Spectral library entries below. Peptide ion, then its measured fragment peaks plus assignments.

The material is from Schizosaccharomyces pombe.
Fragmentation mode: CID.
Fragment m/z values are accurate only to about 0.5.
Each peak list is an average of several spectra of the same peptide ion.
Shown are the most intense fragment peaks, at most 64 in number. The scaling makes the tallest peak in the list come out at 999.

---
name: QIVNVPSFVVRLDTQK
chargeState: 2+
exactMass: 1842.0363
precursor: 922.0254
MZ: [324.3, 376.3, 437.4, 438.3, 455.3, 492.4, 509.3, 536.3, 537.3, 538.3, 636.6, 645.5, 695.2, 725.7, 743.8, 752.2, 760.5, 761.5, 800.6, 801.7, 802.5, 840.3, 844.6, 849.5, 854.9, 855.5, 858.3, 859.5, 860.7, 864.0, 882.2, 883.3, 886.6, 890.1, 895.9, 958.6, 959.7, 1105.7, 1125.6, 1143.7, 1144.6, 1161.6, 1162.8, 1192.7, 1193.7, 1222.9, 1271.6, 1272.6, 1273.8, 1289.7, 1290.7, 1291.7, 1388.7, 1389.8, 1449.9, 1450.8, 1451.8, 1467.8, 1468.8, 1502.8, 1503.9, 1601.9, 1602.8, 1681.0]
height: [23, 48, 38, 66, 23, 21, 23, 70, 189, 39, 40, 189, 44, 28, 20, 63, 72, 27, 21, 90, 23, 47, 23, 85, 21, 23, 24, 58, 31, 24, 303, 37, 25, 25, 29, 45, 30, 33, 29, 51, 27, 49, 37, 29, 20, 21, 112, 126, 32, 999, 639, 102, 52, 34, 23, 82, 45, 60, 31, 47, 37, 33, 34, 24]
ann: ["b3-NH3", "y3", null, "b4-NH3", "b4", null, null, "b5-H2O", "b5-NH3", "b5-NH3 iso1", null, "y11^2", null, null, null, null, "y6", "y6 iso1", null, "y14^2", null, null, null, null, null, null, null, "y7", null, null, null, null, null, null, null, "y8", "y8 iso1", "y9", null, null, null, null, null, "y10", "y10 iso1", null, "y11-H2O", "y11-NH3", null, "y11", "y11 iso1", null, "y12", "y12 iso1", "b13-H2O", "b13-NH3", "b13-NH3 iso1", "b13", "b13 iso1", "y13", "y13 iso1", "y14", "y14 iso1", null]
Confidence in the match: firm, 99%